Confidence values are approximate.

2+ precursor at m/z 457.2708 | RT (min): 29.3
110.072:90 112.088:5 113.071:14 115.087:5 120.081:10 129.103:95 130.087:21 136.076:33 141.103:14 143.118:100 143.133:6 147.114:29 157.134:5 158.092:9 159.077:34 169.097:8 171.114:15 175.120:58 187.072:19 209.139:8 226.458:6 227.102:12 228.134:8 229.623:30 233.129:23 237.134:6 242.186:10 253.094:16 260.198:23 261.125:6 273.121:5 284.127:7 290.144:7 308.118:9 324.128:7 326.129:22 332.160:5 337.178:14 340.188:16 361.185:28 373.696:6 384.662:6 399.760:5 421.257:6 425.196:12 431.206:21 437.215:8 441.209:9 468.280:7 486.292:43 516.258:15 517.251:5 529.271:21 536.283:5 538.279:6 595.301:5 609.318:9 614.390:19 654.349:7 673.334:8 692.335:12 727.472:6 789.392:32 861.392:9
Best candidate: DALKPELK (prob. 99%)
Elemental formula: C41H72N10O13
Error: -1.1 ppm
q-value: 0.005
Cleavage: one end was not made by the enzyme
Stretches of unproven order: P5-E6
Peak identities: y1-H2O (129.103); y1-NH3 (130.087); y1 (147.114); a2 (159.077); b2 (187.072); y2-H2O (242.186); y2 (260.198); y7++ (399.760); y4-H2O (468.280); y4 (486.292); y5 (614.390); b6 (654.349); y6 (727.472)

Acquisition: Digestion of the proteins employed trypsin. Fragmentation = HCD.